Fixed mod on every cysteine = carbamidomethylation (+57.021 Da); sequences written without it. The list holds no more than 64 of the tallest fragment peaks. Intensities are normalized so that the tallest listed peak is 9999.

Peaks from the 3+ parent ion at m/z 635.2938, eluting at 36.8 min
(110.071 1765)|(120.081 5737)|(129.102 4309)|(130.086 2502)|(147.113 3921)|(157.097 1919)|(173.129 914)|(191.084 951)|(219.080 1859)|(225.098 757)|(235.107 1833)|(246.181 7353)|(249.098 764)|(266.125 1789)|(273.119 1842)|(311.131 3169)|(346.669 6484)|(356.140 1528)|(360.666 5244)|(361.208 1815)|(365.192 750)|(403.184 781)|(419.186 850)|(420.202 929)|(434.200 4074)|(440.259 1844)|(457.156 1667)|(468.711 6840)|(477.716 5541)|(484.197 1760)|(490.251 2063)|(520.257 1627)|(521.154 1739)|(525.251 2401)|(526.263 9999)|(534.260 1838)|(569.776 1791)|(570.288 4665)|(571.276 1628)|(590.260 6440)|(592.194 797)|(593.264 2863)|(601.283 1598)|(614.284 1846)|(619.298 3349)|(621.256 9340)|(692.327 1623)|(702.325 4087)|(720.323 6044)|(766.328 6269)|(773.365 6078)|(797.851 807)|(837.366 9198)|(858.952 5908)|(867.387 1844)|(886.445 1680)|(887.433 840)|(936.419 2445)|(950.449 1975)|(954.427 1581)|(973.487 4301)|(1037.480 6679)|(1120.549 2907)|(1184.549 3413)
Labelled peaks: 110.07 -> Imm-H; 120.08 -> Imm-F; 129.10 -> y1-H2O; 130.09 -> y1-NH3; 147.11 -> y1; 191.08 -> a2; 219.08 -> b2; 225.10 -> internal SH; 235.11 -> internal FS; 246.18 -> y2; 266.13 -> internal HQ; 311.13 -> b5^2; 356.14 -> b3; 360.67 -> b6^2; 361.21 -> y3; 365.19 -> internal QHV; 403.18 -> internal HQH; 419.19 -> y7^2; 434.20 -> b7^2; 468.71 -> b8-H2O^2; 477.72 -> b8^2; 484.20 -> b4; 490.25 -> y4; 521.15 -> internal M(ox)EED; 525.25 -> b9-H2O^2; 534.26 -> b9^2; 569.78 -> b10^2; 593.26 -> a5; 601.28 -> y5-H2O; 619.30 -> y5; 621.26 -> b5; 692.33 -> a6; 702.33 -> y6-CH4SO; 720.32 -> b6; 766.33 -> y6; 773.37 -> y7-CH4SO; 837.37 -> y7; 867.39 -> b7; 936.42 -> b8-H2O; 950.45 -> y8; 954.43 -> b8; 973.49 -> y9-CH4SO; 1037.48 -> y9; 1120.55 -> y10-CH4SO; 1184.55 -> y10
Peptide call: MSHQHVFSLAM(ox)EEDVK
ID confidence: confident
Close rivals: n/a
Modifications: oxidation on M11 | Molecular formula: C81H126N22O27S2 | Calculated mass: 1902.8604 Da | Precursor error: -0.4 ppm | Intensity explained: 74% | Bond coverage: 14 of 15 | Organism: Homo sapiens | Measured neutral mass: 1902.860 Da | Order not fixed by the main ion series: M1-S2

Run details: The sample is from Homo sapiens. Proteins were cut into peptides with trypsin. Fragmentation was done with HCD.